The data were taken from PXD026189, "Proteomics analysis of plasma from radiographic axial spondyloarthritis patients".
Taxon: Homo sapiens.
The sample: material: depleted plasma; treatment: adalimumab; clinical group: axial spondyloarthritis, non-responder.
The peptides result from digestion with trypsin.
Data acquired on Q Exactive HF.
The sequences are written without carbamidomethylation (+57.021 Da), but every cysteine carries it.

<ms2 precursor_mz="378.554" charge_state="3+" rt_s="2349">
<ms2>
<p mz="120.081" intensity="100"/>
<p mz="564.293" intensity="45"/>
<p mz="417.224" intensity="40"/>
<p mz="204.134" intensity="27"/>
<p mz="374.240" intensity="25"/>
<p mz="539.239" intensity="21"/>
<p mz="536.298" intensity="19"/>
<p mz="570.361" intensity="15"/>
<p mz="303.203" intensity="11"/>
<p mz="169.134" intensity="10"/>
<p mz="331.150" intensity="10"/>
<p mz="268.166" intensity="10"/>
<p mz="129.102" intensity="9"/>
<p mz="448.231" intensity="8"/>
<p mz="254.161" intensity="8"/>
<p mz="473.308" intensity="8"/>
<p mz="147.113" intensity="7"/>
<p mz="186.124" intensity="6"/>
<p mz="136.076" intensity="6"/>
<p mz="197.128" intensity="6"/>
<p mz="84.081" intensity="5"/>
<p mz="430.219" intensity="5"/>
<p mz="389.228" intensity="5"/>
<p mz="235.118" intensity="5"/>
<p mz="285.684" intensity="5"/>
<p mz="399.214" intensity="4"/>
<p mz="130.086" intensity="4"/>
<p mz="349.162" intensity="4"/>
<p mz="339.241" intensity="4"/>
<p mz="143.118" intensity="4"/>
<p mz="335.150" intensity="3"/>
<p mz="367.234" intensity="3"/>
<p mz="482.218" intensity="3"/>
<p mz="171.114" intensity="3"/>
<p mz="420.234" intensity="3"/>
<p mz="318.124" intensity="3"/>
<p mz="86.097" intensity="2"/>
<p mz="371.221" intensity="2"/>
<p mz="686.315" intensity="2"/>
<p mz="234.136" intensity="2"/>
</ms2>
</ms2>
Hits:
  RPYFPVAVGK (prob. 99%)
PTMs: none
Elemental formula: C55H84N14O12
Annotated peaks: Imm-K-NH3 (84.081); Imm-F (120.081); y1-H2O (129.102); y1-NH3 (130.086); Imm-Y (136.076); VA-CO internal (143.118); y1 (147.113); PV-CO internal (169.134); VA internal (171.114); y2-H2O (186.124); PV internal (197.128); y2 (204.134); b2 (254.161); PVA internal (268.166); y6(2+) (285.684); y3 (303.203); PVAV internal (367.234); y4 (374.240); a3 (389.228); b3-H2O (399.214); b3 (417.224); y5 (473.308); a4 (536.298); b4 (564.293); y6 (570.361)
Likely also present: HPNVFGFCR [z=3] - b2 (235.118); y2 (335.150); b3 (349.162); b4 (448.231); y3 (482.218); y4 (539.239)